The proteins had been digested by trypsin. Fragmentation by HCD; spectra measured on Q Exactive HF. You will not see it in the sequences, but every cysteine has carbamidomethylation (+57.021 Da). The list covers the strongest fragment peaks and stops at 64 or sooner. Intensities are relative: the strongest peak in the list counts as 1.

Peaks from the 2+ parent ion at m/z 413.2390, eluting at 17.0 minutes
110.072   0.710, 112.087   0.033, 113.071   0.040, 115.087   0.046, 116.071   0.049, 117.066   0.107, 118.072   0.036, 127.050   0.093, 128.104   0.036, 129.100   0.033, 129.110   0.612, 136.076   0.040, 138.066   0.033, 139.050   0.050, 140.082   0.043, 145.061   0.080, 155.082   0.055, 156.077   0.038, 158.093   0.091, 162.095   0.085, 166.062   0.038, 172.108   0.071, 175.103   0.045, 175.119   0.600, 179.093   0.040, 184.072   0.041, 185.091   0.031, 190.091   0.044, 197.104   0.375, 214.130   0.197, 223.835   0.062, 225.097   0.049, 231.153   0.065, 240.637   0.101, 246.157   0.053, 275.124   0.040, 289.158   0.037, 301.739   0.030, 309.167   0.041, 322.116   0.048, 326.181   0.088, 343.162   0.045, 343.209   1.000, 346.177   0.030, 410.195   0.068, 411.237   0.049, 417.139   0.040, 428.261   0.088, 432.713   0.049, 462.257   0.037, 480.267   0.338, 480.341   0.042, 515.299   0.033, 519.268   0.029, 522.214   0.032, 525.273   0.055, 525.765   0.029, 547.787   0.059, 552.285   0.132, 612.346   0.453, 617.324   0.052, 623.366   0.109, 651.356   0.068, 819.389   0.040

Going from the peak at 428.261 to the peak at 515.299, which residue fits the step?
The gap is 87.038, which matches serine (S), residue mass 87.032.

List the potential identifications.
* GRPSPGVR: 98%

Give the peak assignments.
112.087 is immonium R-NH3, 158.093 is y_1-NH3, 175.119 is y_1, 197.104 is b_2-NH3, 214.130 is b_2, 326.181 is b_7++, 411.237 is y_4-NH3, 428.261 is y_4, 515.299 is y_5, 552.285 is b_6, 612.346 is y_6, 623.366 is a_7, 651.356 is b_7

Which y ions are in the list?
y1, y4, y5 and y6.